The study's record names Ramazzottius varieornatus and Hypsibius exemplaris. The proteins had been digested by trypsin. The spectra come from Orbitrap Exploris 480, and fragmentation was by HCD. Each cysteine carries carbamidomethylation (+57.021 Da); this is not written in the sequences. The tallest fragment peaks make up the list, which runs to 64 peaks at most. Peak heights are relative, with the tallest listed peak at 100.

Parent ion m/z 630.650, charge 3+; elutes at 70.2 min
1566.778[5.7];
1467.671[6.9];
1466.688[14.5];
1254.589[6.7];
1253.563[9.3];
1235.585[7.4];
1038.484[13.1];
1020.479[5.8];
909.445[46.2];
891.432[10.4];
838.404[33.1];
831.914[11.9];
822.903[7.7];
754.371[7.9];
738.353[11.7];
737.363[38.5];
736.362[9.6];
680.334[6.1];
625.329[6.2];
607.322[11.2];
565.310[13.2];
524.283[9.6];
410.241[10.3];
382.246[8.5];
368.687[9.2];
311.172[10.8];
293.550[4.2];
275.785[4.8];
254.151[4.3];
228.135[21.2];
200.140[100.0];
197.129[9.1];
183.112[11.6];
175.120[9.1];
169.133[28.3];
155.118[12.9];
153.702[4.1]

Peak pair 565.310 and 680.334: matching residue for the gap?
Difference 115.024, in line with aspartate (D) (residue mass 115.027).

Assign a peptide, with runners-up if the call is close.
NIPVGGVNTEATGDNYIR (99%)

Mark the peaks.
{"y1 +R": 175.120, "y4 +NYI": 565.310, "y5 +D": 680.334, "y6 +G": 737.363, "y7 +T": 838.404, "y8 +A": 909.445, "y9 +E": 1038.484, "y11 +NT": 1253.563, "y14 +GGV": 1466.688, "y16++ +PV": 831.914, "b2 +NI": 228.135, "y8-H2O": 891.432, "y9-H2O": 1020.479, "y11-H2O": 1235.585, "y16-H2O++": 822.903, "a2": 200.140, "int(PV-CO)": 169.133, "int(PV)": 197.129, "int(PVG)": 254.151, "int(PVGG)": 311.172, "int(PVGGV)": 410.241, "int(PVGGVN)": 524.283}